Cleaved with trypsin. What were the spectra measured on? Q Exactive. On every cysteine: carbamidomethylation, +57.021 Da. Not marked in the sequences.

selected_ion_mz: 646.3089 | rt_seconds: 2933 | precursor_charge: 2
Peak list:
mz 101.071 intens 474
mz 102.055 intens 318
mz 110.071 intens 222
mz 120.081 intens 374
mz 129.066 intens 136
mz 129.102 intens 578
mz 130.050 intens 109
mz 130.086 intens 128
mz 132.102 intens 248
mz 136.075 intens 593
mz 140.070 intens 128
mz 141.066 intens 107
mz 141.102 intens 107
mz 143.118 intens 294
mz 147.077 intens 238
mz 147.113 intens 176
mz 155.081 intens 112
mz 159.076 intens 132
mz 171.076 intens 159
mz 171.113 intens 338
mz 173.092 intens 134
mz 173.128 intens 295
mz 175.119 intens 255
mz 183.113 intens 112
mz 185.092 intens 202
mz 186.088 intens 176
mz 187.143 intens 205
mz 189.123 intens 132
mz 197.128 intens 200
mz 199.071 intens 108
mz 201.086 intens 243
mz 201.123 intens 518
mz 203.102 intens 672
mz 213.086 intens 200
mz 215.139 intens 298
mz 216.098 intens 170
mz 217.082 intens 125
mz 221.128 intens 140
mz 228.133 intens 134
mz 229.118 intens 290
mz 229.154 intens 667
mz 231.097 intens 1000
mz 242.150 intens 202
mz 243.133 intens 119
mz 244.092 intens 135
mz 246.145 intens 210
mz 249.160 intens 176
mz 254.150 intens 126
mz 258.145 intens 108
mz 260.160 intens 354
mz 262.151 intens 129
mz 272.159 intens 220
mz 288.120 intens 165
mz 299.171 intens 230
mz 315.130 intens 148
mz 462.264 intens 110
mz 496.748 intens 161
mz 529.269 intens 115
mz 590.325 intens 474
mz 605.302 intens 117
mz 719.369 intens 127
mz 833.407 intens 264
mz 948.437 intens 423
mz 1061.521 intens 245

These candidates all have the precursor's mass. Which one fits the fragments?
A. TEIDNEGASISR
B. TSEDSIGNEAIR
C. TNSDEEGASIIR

The peptide is TEIDNEGASISR (A). A count of matched b and y ions gives 9 for A, 1 for B and 2 for C.

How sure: firm, 99%
Peak annotations: 175.119 y(1) +R, 262.151 y(2) +S, 462.264 y(4) +SI, 590.325 y(6) +GA, 719.369 y(7) +E, 833.407 y(8) +N, 948.437 y(9) +D, 1061.521 y(10) +I, 231.097 b(2) +TE, 213.086 b(2)-H2O, 203.102 a(2), 216.098 int GAS, 254.150 int ASI-H2O, 272.159 int ASI, 102.055 immonium E